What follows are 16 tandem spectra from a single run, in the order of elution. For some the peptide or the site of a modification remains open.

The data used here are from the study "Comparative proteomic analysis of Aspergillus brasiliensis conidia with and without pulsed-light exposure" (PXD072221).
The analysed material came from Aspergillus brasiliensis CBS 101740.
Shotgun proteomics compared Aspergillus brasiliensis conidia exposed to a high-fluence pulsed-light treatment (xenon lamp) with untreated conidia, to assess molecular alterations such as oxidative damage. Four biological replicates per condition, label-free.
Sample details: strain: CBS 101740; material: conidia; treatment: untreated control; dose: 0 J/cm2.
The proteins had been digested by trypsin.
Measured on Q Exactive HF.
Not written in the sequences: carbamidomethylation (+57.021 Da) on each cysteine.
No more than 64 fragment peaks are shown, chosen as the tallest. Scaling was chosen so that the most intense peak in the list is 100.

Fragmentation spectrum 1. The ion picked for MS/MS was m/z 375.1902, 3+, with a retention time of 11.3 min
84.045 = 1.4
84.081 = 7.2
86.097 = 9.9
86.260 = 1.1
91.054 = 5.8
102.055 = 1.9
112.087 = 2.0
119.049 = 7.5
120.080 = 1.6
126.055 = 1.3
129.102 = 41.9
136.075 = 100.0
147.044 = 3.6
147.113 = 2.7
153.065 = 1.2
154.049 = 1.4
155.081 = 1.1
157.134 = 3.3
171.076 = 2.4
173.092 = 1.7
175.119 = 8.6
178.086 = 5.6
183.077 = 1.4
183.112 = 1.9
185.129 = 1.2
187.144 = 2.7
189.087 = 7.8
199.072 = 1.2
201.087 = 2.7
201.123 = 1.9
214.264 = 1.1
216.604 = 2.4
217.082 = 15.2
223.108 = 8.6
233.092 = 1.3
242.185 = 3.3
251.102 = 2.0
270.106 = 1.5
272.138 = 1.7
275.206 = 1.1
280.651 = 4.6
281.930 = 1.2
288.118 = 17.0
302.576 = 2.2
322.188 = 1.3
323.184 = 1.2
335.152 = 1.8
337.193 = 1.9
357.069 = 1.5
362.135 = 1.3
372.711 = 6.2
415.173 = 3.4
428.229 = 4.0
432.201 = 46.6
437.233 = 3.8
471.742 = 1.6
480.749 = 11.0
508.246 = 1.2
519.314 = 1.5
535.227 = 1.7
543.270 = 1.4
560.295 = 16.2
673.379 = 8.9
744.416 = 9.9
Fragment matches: 175.119 = y1+; 335.152 = y2+; 432.201 = y3+; 216.604 = y3++; 560.295 = y4+; 280.651 = y4++; 673.379 = y5+; 337.193 = y5++; 744.416 = y6+; 372.711 = y6++; 437.233 = y7++; 480.749 = y8++; 251.102 = b2+; 415.173 = y3-NH3+; 543.270 = y4-NH3+; 272.138 = y4-NH3++; 428.229 = y7-H2O++; 471.742 = y8-H2O++; 233.092 = b2-H2O+; 362.135 = b3-H2O+; 223.108 = a2+; 157.134 = int. AL-CO; 173.092 = int. EA-CO; 183.077 = int. EA-H2O; 185.129 = int. AL; 189.087 = int. SE-CO; 199.072 = int. SE-H2O; 201.087 = int. EA; 217.082 = int. SE; 242.185 = int. LK; 270.106 = int. SEA-H2O; 288.118 = int. SEA; 84.045 = immonium E-H2O; 84.081 = immonium K-NH3; 86.097 = immonium L/I; 102.055 = immonium E; 112.087 = immonium R-NH3; 136.075 = immonium Y
Best hit: YSEALKPCR (99%)
Theoretical neutral mass: 1122.5492 Da
Measured neutral mass: 1122.549 Da
Residues whose order the peaks leave open: none

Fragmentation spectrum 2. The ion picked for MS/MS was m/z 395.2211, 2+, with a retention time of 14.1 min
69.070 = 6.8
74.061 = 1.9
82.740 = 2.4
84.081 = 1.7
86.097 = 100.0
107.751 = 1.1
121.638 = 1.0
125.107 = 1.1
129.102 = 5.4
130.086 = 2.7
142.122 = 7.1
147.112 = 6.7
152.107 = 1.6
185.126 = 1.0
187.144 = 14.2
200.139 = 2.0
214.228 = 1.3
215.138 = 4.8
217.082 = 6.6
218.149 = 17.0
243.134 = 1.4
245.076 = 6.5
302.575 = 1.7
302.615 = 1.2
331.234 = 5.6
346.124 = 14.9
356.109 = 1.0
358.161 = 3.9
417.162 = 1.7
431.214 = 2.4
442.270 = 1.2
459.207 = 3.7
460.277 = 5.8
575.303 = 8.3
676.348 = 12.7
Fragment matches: 147.112 = y1+; 218.149 = y2+; 331.234 = y3+; 460.277 = y4+; 575.303 = y5+; 676.348 = y6+; 215.138 = b2+; 459.207 = b4+; 129.102 = y1-H2O+; 130.086 = y1-NH3+; 200.139 = y2-H2O+; 442.270 = y4-H2O+; 187.144 = a2+; 431.214 = a4+; 185.126 = int. IA; 217.082 = int. TD; 243.134 = int. EI; 245.076 = int. DE; 346.124 = int. TDE; 358.161 = int. DEI; 74.061 = immonium T; 84.081 = immonium K-NH3; 86.097 = immonium L/I
Best hit: ITDEIAK (99%)
Theoretical neutral mass: 788.4280 Da
Measured neutral mass: 788.428 Da
Residues whose order the peaks leave open: none

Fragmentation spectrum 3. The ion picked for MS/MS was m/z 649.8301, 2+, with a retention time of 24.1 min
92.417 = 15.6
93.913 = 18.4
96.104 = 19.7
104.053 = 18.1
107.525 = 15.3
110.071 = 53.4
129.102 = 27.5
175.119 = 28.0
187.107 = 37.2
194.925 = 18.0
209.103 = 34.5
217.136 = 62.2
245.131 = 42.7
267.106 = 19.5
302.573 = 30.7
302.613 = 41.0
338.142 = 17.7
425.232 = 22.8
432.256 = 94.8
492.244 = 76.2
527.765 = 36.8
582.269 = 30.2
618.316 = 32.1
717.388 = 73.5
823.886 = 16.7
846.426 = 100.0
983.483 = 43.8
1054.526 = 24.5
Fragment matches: 175.119 = y1+; 432.256 = y4+; 618.316 = y6+; 717.388 = y7+; 846.426 = y8+; 983.483 = y9+; 492.244 = y9++; 1054.526 = y10+; 527.765 = y10++; 245.131 = b2+; 582.269 = b5+; 217.136 = a2+; 209.103 = int. AH; 267.106 = int. HE; 104.053 = immonium M; 110.071 = immonium H
Best hit: MLAHEVADSGLR (99%)
Theoretical neutral mass: 1297.6449 Da
Measured neutral mass: 1297.646 Da
Residues whose order the peaks leave open: M1-L2, A7-D8, S9-L11

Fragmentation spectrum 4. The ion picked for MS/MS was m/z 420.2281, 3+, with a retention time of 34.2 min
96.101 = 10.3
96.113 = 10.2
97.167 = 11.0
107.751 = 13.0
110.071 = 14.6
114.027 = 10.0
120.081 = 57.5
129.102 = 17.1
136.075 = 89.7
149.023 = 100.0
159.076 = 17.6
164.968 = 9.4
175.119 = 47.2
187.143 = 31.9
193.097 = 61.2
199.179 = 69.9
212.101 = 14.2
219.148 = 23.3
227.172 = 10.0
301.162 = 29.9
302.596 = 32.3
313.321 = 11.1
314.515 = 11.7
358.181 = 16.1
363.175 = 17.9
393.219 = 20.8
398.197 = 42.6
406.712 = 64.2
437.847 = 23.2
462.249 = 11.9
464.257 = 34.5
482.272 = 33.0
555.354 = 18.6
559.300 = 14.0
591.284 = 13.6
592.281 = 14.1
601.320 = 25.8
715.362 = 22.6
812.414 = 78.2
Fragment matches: 175.119 = y1+; 393.219 = y3+; 464.257 = y4+; 601.320 = y5+; 301.162 = y5++; 715.362 = y6+; 358.181 = y6++; 812.414 = y7+; 406.712 = y7++; 227.172 = b2+; 398.197 = y7-NH3++; 199.179 = a2+; 212.101 = int. PN; 110.071 = immonium H; 120.081 = immonium F; 136.075 = immonium Y
Best hit: LLGYPNHAAFR (99%)
Theoretical neutral mass: 1257.6618 Da
Measured neutral mass: 1257.662 Da
Residues whose order the peaks leave open: G3-Y4, A9-F10

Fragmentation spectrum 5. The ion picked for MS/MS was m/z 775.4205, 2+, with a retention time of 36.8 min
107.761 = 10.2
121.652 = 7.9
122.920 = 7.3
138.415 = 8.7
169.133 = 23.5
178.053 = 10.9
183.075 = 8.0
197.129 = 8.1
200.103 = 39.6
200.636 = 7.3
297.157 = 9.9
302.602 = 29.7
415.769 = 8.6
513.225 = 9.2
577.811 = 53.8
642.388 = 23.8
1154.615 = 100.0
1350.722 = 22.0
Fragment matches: 642.388 = y6+; 1154.615 = y11+; 577.811 = y11++; 1350.722 = y13+; 200.103 = b2+; 297.157 = b3+; 183.075 = b2-NH3+; 169.133 = int. PV-CO; 197.129 = int. PV; 513.225 = int. PGETQ
Best hit: AQPVPGETQPSLAVR (90%)
Theoretical neutral mass: 1548.8260 Da
Measured neutral mass: 1548.826 Da
Residues whose order the peaks leave open: A1-Q2, P5-Q9, P10-R15

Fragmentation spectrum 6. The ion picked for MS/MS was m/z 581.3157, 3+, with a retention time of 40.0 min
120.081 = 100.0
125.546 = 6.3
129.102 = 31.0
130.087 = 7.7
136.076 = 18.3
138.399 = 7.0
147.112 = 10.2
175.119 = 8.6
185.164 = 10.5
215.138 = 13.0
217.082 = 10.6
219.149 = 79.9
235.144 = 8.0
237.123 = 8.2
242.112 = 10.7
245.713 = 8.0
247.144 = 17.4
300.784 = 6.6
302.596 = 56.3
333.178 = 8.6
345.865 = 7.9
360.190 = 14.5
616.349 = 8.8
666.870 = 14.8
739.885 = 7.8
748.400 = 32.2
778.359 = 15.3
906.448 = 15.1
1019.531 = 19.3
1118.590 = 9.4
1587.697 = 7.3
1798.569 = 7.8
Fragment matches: 147.112 = y1+; 333.178 = y3+; 778.359 = y7+; 906.448 = y8+; 1019.531 = y9+; 1118.590 = y10+; 616.349 = y11++; 666.870 = y12++; 748.400 = y13++; 247.144 = b2+; 129.102 = y1-H2O+; 130.087 = y1-NH3+; 739.885 = y13-NH3++; 219.149 = a2+; 215.138 = int. TL; 120.081 = immonium F; 136.076 = immonium Y
Best hit: FVYTLVLKDSDKADK (99%)
Theoretical neutral mass: 1740.9298 Da
Measured neutral mass: 1740.925 Da
Residues whose order the peaks leave open: F1-V2, D9-K12, A13-D14

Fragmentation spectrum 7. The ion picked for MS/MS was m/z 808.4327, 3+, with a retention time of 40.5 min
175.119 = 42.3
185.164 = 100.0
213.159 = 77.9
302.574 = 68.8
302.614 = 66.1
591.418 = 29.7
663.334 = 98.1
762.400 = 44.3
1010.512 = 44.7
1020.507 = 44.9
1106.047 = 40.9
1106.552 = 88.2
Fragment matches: 175.119 = y1+; 663.334 = y7+; 762.400 = y8+; 1010.512 = y10+; 1106.047 = y21++; 213.159 = b2+; 185.164 = a2+; 1106.552 = y21++ M+1
Best hit: VIATLSEKVDNKDTFVGSTVSGR (60%)
Measured neutral mass: 2422.276 Da

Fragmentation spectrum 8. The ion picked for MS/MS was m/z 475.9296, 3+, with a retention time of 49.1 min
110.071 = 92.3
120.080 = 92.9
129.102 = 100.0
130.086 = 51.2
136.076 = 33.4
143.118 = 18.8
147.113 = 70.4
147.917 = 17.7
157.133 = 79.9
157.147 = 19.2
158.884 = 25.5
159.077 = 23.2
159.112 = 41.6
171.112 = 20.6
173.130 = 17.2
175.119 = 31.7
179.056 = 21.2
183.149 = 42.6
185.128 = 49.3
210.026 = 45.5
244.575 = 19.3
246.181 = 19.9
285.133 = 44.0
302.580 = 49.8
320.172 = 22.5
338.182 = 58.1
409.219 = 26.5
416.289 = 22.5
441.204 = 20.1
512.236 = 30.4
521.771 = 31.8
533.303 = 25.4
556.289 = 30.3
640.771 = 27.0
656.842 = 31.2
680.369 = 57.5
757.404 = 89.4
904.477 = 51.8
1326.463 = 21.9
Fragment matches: 147.113 = y1+; 246.181 = y2+; 159.112 = y3++; 416.289 = y4+; 757.404 = y7+; 904.477 = y8+; 656.842 = y12++; 185.128 = b2+; 129.102 = y1-H2O+; 130.086 = y1-NH3+; 157.133 = a2+; 143.118 = int. VA-CO; 159.077 = int. AS; 171.112 = int. VA; 285.133 = int. HF; 320.172 = int. SLH-H2O; 338.182 = int. SLH; 409.219 = int. ASLH; 512.236 = int. PEDVA; 110.071 = immonium H; 120.080 = immonium F
Best hit: LASLHFPEDVAVK (99%)
Theoretical neutral mass: 1424.7664 Da
Measured neutral mass: 1424.767 Da
Residues whose order the peaks leave open: S3-H5, P7-D9

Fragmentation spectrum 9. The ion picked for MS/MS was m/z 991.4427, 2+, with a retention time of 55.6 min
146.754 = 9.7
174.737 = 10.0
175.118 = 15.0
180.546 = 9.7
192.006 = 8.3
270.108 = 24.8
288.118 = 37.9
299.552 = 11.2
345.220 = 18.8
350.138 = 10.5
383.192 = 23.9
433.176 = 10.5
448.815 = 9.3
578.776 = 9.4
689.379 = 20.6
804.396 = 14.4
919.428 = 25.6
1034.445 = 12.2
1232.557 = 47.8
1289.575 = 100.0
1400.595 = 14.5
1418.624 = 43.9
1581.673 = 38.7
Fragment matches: 175.118 = y1+; 345.220 = y3+; 689.379 = y6+; 804.396 = y7+; 919.428 = y8+; 1034.445 = y9+; 1232.557 = y11+; 1289.575 = y12+; 1418.624 = y13+; 1581.673 = y14+; 288.118 = b3+; 1400.595 = y13-H2O+; 270.108 = b3-H2O+; 383.192 = b4-H2O+
Best hit: GETLYEGPTDDDCAIGIR (99%)
Theoretical neutral mass: 1980.8735 Da
Measured neutral mass: 1980.871 Da
Residues whose order the peaks leave open: G1-T3, P8-T9, C13-I15, G16-I17

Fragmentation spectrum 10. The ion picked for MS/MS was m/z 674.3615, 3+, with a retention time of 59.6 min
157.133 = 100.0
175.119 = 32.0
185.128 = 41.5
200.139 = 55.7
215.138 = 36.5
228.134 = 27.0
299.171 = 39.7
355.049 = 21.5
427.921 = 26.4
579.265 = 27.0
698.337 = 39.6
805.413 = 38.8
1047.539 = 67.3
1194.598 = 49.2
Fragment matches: 175.119 = y1+; 1047.539 = y9+; 1194.598 = y10+; 698.337 = y12++; 805.413 = y14++; 185.128 = b2+; 299.171 = b3+; 157.133 = a2+; 200.139 = int. IN-CO; 215.138 = int. IT; 228.134 = int. IN
Best hit: AINITLNSFGTELSKQER (90%)
Theoretical neutral mass: 2020.0589 Da
Measured neutral mass: 2020.063 Da
Residues whose order the peaks leave open: A1-I2, T5-L6, N7-S8, G10-E17

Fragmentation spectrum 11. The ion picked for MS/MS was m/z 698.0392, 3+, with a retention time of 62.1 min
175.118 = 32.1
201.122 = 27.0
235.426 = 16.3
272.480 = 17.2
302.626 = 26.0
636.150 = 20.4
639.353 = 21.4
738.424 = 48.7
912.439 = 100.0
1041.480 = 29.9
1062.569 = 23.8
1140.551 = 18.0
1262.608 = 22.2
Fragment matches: 175.118 = y1+; 912.439 = y7+; 1041.480 = y8+; 1140.551 = y9+; 639.353 = b7+; 738.424 = b8+; 201.122 = int. TV
Best hit: GRLPAGSVITVEPGIYFCR (90%)
Theoretical neutral mass: 2091.0935 Da
Measured neutral mass: 2091.096 Da
Residues whose order the peaks leave open: G1-S7, I9-T10, P13-C18

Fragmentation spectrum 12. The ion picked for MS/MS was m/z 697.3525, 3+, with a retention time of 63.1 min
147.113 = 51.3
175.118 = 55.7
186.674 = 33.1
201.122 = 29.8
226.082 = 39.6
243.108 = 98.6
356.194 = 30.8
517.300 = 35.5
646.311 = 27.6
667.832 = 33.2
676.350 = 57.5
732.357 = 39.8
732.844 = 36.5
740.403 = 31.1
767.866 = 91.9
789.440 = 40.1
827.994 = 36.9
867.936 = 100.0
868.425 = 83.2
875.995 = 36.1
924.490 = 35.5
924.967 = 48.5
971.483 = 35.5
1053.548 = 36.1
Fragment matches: 147.113 = y1+; 667.832 = y11++; 732.357 = y12++; 767.866 = y13++; 867.936 = y15++; 924.490 = y16++; 243.108 = b2+; 356.194 = b3+; 971.483 = y8-H2O+; 226.082 = b2-NH3+; 201.122 = int. IS
Best hit: NQISLAEMITERDEEALK (90%)
Theoretical neutral mass: 2089.0361 Da
Measured neutral mass: 2089.036 Da
Residues whose order the peaks leave open: N1-Q2, S4-L5, M8-L17

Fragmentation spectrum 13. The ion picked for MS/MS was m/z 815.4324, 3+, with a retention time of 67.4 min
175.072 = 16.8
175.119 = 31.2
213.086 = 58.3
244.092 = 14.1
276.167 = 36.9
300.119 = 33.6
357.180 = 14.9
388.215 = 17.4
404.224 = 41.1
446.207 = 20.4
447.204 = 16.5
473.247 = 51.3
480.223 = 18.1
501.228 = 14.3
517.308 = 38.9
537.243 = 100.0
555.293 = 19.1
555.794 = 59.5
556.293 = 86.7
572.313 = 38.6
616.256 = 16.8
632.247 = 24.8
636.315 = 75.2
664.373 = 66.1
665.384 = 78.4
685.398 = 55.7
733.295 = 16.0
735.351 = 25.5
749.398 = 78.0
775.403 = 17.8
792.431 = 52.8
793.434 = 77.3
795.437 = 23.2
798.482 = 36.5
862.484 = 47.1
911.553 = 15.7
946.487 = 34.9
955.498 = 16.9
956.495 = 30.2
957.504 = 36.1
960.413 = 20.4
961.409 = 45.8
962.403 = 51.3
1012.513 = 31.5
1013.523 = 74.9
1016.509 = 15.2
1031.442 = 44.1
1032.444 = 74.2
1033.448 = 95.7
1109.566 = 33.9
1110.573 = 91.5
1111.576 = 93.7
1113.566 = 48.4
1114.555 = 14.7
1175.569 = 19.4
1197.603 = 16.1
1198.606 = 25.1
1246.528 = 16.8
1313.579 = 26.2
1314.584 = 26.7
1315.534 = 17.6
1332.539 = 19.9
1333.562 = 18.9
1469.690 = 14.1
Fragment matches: 175.119 = y1+; 276.167 = y2+; 480.223 = y4+; 537.243 = y5+; 636.315 = y6+; 749.398 = y7+; 862.484 = y8+; 1113.566 = b11+; 473.247 = y5-CH4SO+; 572.313 = y6-CH4SO+; 685.398 = y7-CH4SO+; 798.482 = y8-CH4SO+
Best hit: ALKDANLQSGDIQDIILVGGM(+15.99)TR (90%)
Theoretical neutral mass: 2443.2741 Da
Measured neutral mass: 2443.275 Da
Residues whose order the peaks leave open: A1-D11, I12-I15, G20-M21

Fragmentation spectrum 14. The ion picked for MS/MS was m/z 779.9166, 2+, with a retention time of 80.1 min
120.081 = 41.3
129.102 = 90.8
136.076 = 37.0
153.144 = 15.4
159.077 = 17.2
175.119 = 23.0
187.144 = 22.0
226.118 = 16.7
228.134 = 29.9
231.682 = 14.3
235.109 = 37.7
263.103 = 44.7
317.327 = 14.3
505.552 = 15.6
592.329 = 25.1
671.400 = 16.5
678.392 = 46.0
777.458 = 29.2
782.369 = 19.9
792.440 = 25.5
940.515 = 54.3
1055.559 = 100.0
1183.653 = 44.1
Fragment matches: 175.119 = y1+; 678.392 = y6+; 777.458 = y7+; 940.515 = y8+; 1055.559 = y9+; 1183.653 = y10+; 592.329 = y10++; 263.103 = b2+; 782.369 = b6+; 235.109 = a2+; 120.081 = immonium F; 136.076 = immonium Y
Best hit: DFLKDYVFLSVGR (99%)
Theoretical neutral mass: 1557.8191 Da
Measured neutral mass: 1557.819 Da
Residues whose order the peaks leave open: D1-F2, F8-G12

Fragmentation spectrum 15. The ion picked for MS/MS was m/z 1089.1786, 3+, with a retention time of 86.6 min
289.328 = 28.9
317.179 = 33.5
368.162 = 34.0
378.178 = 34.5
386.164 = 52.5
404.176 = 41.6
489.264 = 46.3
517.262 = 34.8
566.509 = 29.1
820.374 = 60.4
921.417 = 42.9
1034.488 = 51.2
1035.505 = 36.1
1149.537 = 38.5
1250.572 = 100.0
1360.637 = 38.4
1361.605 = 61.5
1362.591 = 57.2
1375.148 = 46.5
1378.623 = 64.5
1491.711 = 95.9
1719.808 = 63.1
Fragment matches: 378.178 = y3+; 820.374 = y7+; 921.417 = y8+; 1034.488 = y9+; 1149.537 = y10+; 1250.572 = y11+; 1378.623 = y12+; 1491.711 = y13+; 1719.808 = y15+; 1375.148 = y24++; 404.176 = b5+; 517.262 = b6+; 1360.637 = y12-H2O+; 1361.605 = y12-NH3+; 386.164 = b5-H2O+; 489.264 = a6+
Best hit: TASSGILDGSVQDWEEVIQTDLTGTFHCAK (90%)
Theoretical neutral mass: 3264.5245 Da
Measured neutral mass: 3264.514 Da
Residues whose order the peaks leave open: T1-G5, L7-E15, E16-V17, G24-H27, C28-K30

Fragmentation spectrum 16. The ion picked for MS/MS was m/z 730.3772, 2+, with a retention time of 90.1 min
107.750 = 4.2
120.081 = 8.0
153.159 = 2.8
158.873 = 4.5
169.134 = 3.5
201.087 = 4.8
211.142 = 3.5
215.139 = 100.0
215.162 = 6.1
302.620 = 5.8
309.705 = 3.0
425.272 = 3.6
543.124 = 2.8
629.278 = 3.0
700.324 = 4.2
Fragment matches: 215.139 = y2+; 425.272 = y4+; 700.324 = b6+; 201.087 = int. AE; 211.142 = int. PL; 120.081 = immonium F
Best hit: EIAEWASTFPLPV (90%)
Theoretical neutral mass: 1458.7395 Da
Measured neutral mass: 1458.740 Da
Residues whose order the peaks leave open: E1-A6, S7-F9, P10-L11, P12-V13